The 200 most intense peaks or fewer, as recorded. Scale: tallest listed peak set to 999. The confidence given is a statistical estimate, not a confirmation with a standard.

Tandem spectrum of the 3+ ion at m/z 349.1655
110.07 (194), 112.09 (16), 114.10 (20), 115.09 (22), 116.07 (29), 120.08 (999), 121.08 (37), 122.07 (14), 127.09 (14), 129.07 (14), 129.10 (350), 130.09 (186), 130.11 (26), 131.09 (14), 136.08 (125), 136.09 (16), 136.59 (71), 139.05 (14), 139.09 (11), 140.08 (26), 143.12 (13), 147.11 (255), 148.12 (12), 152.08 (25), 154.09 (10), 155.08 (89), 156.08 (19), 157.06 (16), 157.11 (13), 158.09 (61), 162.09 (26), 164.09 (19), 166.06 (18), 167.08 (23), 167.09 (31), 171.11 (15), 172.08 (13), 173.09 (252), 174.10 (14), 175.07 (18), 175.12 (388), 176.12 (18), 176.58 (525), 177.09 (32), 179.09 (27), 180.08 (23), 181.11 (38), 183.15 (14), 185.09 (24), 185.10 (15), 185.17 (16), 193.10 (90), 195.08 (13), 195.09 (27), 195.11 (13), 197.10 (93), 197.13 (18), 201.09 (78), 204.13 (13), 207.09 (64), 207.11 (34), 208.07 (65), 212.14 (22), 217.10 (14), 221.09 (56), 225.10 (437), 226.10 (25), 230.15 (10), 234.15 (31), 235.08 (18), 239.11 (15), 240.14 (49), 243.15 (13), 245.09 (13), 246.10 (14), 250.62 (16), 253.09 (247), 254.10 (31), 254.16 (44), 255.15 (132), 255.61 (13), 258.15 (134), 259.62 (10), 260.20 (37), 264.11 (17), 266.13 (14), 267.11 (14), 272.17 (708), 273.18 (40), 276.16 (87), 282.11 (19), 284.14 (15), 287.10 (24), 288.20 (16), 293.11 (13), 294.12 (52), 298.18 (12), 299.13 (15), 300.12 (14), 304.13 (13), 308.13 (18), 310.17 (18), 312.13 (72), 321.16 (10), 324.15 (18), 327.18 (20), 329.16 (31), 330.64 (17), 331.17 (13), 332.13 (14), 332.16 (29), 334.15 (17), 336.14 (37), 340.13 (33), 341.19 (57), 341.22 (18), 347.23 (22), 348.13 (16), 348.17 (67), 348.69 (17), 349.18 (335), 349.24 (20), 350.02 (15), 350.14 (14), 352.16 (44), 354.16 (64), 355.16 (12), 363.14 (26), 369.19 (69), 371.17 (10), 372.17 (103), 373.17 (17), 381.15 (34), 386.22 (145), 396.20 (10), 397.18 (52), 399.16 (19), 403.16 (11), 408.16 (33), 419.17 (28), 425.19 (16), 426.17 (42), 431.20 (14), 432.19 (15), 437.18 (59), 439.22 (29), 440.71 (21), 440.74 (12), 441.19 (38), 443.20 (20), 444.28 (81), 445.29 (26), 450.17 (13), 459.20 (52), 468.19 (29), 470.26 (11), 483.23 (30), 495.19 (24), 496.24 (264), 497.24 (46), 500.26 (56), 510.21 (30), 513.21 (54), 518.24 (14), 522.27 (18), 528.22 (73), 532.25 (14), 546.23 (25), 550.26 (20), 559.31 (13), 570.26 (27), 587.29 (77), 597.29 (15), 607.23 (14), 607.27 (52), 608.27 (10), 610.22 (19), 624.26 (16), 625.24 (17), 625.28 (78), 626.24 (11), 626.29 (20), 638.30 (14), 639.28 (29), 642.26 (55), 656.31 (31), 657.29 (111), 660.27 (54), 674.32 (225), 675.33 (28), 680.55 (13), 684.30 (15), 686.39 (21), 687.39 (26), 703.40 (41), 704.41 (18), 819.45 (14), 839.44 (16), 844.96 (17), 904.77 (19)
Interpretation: FSHSSNNPR
Assignment confidence: near certain, 99%
Mods: none
Monoisotopic mass: 1044.4737 Da
Precursor error: +0.9 ppm
Cleavages seen: 6 of 8
Protein match: Metabotropic glycine receptor (GPR158, Q5T848)
Taxon: Homo sapiens
Observed mass: 1044.475 Da
Order not shown by the fragments: F1-H3
Fragment assignments: y(1) +R (175.12); y(2) +P (272.17); y(2)^2 (136.59); y(3) +N (386.22); y(4) +N (500.26); y(5) +S (587.29); y(6) +S (674.32); b(3) +FSH (372.17); b(4) +S (459.20); b(5) +S (546.23); b(6) +N (660.27); b(6)^2 (330.64); y(1)-H2O (157.11); y(1)-NH3 (158.09); y(2)-H2O (254.16); y(2)-NH3 (255.15); y(3)-NH3 (369.19); y(4)-NH3 (483.23); y(5)-NH3 (570.26); y(6)-H2O (656.31); y(6)-NH3 (657.29); y(7)-H2O^2 (397.18); y(8)-H2O^2 (440.71); b(2)-H2O (217.10); b(3)-H2O (354.16); b(4)-H2O (441.19); b(5)-H2O (528.22); b(6)-H2O (642.26); a(2) (207.11); a(4) (431.20); a(5) (518.24); int(SS-H2O) (157.06); int(SS) (175.07); int(SH-CO) (197.10); int(SH-H2O) (207.09); int(SH) (225.10); int(SHS-H2O) (294.12); int(SHS) (312.13); int(SHSS) (399.16); int(SSNN) (403.16); int(HSSN) (426.17); imm(H) (110.07); imm(R-NH3) (112.09); imm(F) (120.08); imm(F) 13C (121.08); y(1) 13C (176.12); int(SH) 13C (226.10); y(2) 13C (273.18); b(3)-H2O 13C (355.16); b(3) 13C (373.17); y(6) 13C (675.33)

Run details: This sample is of Homo sapiens origin. The sample: clinical group: histologically normal; time: adult; material: frontal cortex; extract: SDS-PAGE gel protein fractionation; method: gel fractionation, LTQ Orbitrap Elite; fraction: 07. Digestion was done with trypsin. Ions fragmented via HCD.